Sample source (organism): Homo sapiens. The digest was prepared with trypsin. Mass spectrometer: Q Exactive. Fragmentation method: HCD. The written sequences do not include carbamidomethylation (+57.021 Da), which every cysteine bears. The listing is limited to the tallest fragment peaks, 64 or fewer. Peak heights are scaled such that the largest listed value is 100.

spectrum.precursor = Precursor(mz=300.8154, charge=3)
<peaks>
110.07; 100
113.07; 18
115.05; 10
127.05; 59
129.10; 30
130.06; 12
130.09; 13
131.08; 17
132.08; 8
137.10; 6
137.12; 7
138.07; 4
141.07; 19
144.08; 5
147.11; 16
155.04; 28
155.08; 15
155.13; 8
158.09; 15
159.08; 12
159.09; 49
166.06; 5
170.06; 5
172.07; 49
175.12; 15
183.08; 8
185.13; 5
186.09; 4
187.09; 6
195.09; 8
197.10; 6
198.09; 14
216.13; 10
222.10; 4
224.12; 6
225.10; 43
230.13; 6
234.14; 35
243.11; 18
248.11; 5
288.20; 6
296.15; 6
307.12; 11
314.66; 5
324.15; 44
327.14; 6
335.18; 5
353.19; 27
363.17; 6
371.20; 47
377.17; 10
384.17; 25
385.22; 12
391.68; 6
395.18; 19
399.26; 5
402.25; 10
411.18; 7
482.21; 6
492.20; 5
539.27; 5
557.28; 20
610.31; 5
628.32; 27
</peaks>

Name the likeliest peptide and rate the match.
TGNAWHSK
Posterior probability: 99%
Other contenders: n/a

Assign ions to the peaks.
147.11 -> y1 +K, 234.14 -> y2 +S, 371.20 -> y3 +H, 557.28 -> y4 +W, 628.32 -> y5 +A, 314.66 -> y5(2+), 159.08 -> b2 +TG, 129.10 -> y1-H2O, 130.09 -> y1-NH3, 216.13 -> y2-H2O, 353.19 -> y3-H2O, 539.27 -> y4-H2O, 610.31 -> y5-H2O, 363.17 -> y6-NH3(2+), 391.68 -> y7-NH3(2+), 141.07 -> b2-H2O, 131.08 -> a2, 144.08 -> internal GN-CO, 158.09 -> internal NA-CO, 172.07 -> internal GN, 186.09 -> internal NA, 197.10 -> internal HS-CO, 225.10 -> internal HS, 243.11 -> internal GNA, 296.15 -> internal WH-CO, 324.15 -> internal WH, 395.18 -> internal AWH, 411.18 -> internal WHS, 482.21 -> internal AWHS, 110.07 -> imm(H), 159.09 -> imm(W)

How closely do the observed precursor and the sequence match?
Calculation gives m/z 300.8156, hence an error of -0.7 ppm.